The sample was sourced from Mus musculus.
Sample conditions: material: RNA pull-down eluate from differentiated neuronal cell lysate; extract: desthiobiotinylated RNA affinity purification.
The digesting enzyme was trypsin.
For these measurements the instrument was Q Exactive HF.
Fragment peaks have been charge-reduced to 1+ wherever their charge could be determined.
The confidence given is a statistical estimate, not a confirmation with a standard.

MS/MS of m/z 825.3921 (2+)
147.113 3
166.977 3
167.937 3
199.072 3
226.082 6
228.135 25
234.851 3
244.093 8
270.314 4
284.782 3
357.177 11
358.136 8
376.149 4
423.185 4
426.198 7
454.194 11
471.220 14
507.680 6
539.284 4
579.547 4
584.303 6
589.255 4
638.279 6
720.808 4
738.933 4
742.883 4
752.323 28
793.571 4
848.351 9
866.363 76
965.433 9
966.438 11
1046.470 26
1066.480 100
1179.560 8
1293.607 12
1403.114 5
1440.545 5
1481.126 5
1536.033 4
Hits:
  LNENLTVNGGGW[Dioxidation]SEK (0.85)
PTMs: dioxidation on W12; Formula: C69H108N20O27; Precursor error: +0.2 ppm; From protein: Protein LYRIC (Mtdh, Q80WJ7); Protein positions: 274-288; Order not shown by the fragments: L1-N2, G11-E14
Ions assigned: y1+ +K (147.113), y5+ (638.279), y7+ +GG (752.323), y8+ +N (866.363), y9+ +V (965.433), y10+ +T (1066.480), y11+ +L (1179.560), y12+ +N (1293.607), b2+ +LN (228.135), b3+ +E (357.177), b4+ +N (471.220), b5+ +L (584.303), y8-H2O+ (848.351), b4-NH3+ (454.194), int. NE-H2O (226.082), int. NE (244.093), int. NEN (358.136)